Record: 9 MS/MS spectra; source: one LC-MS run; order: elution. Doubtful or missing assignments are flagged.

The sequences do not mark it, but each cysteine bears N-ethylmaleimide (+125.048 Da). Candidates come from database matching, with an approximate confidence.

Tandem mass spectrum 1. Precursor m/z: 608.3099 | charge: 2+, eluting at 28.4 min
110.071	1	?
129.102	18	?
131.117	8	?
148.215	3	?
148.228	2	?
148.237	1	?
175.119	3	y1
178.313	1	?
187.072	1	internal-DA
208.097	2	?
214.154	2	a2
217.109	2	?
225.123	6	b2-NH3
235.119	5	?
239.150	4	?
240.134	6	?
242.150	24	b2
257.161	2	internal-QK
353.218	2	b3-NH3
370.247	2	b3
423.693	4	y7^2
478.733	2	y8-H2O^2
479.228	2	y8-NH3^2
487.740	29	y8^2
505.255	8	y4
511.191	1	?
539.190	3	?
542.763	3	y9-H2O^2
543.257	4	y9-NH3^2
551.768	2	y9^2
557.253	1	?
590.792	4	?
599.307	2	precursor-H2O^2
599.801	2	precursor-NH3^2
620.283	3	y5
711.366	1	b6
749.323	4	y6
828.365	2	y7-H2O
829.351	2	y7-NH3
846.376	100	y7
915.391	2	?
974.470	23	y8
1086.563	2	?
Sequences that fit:
1. LQKPEDAMQR: 0.99

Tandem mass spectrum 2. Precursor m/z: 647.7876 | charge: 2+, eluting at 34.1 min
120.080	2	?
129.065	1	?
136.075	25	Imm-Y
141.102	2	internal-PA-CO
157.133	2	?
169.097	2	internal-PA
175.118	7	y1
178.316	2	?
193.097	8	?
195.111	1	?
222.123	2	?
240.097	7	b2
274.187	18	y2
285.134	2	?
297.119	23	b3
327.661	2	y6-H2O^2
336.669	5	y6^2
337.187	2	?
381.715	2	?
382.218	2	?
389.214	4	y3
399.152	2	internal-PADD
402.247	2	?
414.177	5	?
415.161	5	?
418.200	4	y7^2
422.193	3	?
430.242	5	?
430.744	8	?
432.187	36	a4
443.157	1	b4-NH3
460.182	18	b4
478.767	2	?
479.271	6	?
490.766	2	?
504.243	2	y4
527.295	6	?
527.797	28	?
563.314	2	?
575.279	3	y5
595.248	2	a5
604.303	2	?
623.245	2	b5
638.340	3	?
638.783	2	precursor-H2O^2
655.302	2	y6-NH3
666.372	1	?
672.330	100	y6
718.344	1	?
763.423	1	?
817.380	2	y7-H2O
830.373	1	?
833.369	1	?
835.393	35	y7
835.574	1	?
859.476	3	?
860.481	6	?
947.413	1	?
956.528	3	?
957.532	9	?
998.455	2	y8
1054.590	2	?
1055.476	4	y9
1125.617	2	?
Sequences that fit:
1. [Glu->pyro-Glu]-EQGYYPADDVR: 0.75
2. another sequence or form: 0.25

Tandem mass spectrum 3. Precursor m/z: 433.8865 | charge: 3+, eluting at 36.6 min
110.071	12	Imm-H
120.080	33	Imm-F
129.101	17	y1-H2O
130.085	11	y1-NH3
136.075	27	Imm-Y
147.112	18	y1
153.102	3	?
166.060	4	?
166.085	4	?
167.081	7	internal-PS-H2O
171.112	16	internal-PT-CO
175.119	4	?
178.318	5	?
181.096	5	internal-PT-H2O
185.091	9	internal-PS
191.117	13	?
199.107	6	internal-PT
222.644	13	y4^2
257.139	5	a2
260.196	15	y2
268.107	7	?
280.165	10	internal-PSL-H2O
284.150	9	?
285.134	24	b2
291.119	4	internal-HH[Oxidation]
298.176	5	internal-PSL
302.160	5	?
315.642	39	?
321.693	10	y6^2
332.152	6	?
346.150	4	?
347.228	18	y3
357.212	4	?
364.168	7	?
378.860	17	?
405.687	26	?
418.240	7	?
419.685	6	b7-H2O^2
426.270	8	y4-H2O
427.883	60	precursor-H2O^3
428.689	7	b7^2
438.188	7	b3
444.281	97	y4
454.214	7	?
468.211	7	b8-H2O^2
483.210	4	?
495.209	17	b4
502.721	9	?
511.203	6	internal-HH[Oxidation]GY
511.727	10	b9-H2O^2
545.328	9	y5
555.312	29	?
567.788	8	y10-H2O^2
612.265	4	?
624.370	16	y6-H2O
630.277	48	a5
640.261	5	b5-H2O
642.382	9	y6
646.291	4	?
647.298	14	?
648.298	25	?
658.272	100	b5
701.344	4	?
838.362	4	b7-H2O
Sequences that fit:
1. FHH[Oxidation]GYPTPSLK: 0.75
2. another sequence or form: 0.25

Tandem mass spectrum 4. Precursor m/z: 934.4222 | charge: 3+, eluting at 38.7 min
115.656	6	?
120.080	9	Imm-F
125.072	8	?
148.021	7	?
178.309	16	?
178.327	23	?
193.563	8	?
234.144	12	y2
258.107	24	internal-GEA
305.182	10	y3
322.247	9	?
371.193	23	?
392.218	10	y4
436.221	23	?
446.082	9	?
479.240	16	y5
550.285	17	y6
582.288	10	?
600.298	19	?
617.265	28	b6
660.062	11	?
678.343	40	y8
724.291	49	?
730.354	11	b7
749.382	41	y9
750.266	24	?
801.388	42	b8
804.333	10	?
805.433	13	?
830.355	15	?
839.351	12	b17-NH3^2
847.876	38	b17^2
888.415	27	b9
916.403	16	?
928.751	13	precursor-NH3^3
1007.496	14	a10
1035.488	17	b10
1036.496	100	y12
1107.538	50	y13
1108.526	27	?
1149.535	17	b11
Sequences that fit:
1. SRSGNDLASFNTSN[Deamidated]GNAATGEAGAASSASK: 0.85
2. SRSGNDLASFNTSNGN[Deamidated]AATGEAGAASSASK: 0.05

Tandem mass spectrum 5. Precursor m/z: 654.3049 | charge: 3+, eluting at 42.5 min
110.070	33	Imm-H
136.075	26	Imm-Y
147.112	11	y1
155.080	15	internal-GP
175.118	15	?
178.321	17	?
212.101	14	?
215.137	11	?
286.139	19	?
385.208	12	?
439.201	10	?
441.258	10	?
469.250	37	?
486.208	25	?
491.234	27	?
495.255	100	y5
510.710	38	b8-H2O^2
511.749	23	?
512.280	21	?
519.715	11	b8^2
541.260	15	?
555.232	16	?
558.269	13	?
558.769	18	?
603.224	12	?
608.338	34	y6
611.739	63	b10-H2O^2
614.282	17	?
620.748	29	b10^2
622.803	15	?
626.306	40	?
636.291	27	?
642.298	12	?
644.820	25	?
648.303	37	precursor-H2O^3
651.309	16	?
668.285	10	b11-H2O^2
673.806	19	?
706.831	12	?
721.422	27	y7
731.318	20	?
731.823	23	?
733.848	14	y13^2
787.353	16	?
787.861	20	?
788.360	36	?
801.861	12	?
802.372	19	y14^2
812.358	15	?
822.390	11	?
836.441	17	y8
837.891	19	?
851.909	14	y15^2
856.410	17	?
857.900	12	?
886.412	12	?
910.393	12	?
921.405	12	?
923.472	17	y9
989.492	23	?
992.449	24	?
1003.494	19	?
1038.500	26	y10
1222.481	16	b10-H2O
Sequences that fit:
1. EEVHHYQDSDLLPN[Ammonia-loss]GPK: 0.70
2. another sequence or form: 0.30

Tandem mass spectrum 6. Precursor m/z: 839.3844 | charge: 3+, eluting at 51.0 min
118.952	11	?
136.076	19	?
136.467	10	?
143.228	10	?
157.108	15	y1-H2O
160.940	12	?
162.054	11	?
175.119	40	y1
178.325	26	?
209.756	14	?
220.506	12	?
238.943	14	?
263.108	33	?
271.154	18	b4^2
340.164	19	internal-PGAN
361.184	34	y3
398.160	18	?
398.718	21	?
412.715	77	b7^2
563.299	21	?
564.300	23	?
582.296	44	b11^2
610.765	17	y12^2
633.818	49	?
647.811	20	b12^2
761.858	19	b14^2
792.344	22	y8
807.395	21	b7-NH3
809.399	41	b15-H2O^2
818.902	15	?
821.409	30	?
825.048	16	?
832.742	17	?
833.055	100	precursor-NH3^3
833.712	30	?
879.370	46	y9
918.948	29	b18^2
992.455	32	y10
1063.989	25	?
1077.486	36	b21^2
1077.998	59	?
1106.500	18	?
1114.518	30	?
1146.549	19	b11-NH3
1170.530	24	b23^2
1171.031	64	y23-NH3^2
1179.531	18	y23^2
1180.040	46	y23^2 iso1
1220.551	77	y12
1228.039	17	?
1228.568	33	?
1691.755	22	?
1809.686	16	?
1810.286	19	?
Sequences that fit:
1. RMPRPGEPGANMPMLSGGMGEGER picked at isotope +2: 0.90

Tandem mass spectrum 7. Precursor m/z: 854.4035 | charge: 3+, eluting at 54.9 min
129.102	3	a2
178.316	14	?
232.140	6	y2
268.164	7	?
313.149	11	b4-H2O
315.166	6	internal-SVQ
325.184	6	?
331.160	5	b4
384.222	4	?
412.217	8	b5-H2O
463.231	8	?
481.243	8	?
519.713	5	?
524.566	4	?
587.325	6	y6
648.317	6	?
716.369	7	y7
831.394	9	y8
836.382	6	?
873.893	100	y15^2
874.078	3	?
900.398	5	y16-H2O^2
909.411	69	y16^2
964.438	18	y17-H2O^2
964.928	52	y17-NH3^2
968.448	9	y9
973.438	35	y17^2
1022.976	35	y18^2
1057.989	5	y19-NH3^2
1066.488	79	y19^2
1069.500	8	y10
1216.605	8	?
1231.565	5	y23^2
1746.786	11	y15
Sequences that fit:
1. VGSSVSVQAPSW[Dioxidation]QFTHDEGAQVGR: 0.80
2. another sequence or form: 0.20

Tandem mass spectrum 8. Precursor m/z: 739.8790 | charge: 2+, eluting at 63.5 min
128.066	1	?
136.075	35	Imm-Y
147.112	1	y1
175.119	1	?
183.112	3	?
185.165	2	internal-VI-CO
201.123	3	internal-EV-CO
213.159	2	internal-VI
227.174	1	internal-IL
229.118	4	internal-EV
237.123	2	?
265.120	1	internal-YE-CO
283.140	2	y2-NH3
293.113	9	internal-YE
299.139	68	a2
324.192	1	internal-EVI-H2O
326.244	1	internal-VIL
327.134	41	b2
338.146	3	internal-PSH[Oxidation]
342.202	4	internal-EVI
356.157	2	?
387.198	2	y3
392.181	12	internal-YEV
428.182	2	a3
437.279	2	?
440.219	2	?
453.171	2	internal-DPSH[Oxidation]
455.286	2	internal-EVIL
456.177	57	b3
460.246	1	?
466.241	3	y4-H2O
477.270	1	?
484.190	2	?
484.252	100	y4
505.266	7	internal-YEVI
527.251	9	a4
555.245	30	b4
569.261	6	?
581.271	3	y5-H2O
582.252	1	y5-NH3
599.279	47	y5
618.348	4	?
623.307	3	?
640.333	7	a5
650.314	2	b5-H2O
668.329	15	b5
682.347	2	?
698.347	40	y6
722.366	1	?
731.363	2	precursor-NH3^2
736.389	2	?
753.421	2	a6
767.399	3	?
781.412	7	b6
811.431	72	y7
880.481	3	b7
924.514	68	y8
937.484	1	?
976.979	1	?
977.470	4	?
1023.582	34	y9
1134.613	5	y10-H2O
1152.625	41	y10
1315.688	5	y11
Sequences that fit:
1. YYEVILVDPSH[Oxidation]K: 0.75
2. another sequence or form: 0.25

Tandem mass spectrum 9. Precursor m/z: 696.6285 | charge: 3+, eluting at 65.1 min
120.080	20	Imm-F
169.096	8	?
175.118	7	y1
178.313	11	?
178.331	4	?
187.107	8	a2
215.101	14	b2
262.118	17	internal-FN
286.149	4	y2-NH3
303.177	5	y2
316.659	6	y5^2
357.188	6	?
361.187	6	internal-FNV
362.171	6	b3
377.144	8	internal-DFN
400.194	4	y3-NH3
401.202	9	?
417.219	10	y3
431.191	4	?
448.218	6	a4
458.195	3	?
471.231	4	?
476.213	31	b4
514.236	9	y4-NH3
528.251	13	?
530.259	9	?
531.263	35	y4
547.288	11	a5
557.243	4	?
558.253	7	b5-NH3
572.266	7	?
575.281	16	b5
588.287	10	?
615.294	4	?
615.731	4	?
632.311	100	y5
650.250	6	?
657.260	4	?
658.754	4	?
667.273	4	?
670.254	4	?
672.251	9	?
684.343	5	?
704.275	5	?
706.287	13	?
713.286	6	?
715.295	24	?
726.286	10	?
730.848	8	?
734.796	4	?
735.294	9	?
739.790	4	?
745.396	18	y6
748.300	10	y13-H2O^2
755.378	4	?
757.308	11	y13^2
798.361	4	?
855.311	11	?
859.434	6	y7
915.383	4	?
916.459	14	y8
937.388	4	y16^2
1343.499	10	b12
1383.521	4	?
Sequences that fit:
1. VDFNVPFDGQGNITNNQR + an iron(III) ion in place of three protons (+52.911 Da) (site open): 0.90

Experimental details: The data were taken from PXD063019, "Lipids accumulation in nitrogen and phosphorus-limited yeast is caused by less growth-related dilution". Organisms in this study: Yarrowia lipolytica and Rhodotorula toruloides. Cryomilled cells lysed in SDS, reduced, NEM-alkylated, methanol-chloroform precipitated, UPS2 spiked, LysC/trypsin digested, medium-pH reverse-phase fractionated into 24 fractions; label-free DDA on nLC-1200 with Orbitrap Fusion Lumos, 90-min gradient. Protease: trypsin. MS/MS fragmentation: HCD.